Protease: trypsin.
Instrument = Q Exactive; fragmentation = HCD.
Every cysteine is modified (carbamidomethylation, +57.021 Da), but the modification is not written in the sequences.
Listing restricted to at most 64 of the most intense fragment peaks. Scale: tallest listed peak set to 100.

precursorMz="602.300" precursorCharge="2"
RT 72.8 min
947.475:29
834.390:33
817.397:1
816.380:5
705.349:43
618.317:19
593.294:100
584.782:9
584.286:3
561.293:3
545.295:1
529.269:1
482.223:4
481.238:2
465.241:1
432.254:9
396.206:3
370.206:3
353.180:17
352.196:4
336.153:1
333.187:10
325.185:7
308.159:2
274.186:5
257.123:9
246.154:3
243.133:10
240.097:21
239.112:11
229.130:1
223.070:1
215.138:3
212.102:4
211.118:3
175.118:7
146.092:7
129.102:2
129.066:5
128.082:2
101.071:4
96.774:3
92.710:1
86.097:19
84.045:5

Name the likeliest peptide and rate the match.
QQLESGEVSAR
Confidence in the match: 99%

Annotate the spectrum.
84.05 [imm E-H2O] | 86.10 [imm L/I] | 101.07 [a1] | 175.12 [y1] | 215.14 [internal LE-CO] | 229.13 [a2] | 239.11 [b2-H2O] | 240.10 [b2-NH3] | 243.13 [internal LE] | 246.15 [y2] | 257.12 [b2] | 333.19 [y3] | 352.20 [b3-H2O] | 353.18 [y7++] | 370.21 [b3] | 432.25 [y4] | 481.24 [b4-H2O] | 482.22 [b4-NH3] | 529.27 [y10-H2O++] | 561.29 [y5] | 593.29 [precursor-H2O++] | 618.32 [y6] | 705.35 [y7] | 816.38 [y8-H2O] | 834.39 [y8] | 947.48 [y9]

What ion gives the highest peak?
m/z 593.294, ion precursor-H2O++, the whole peptide after loss of water.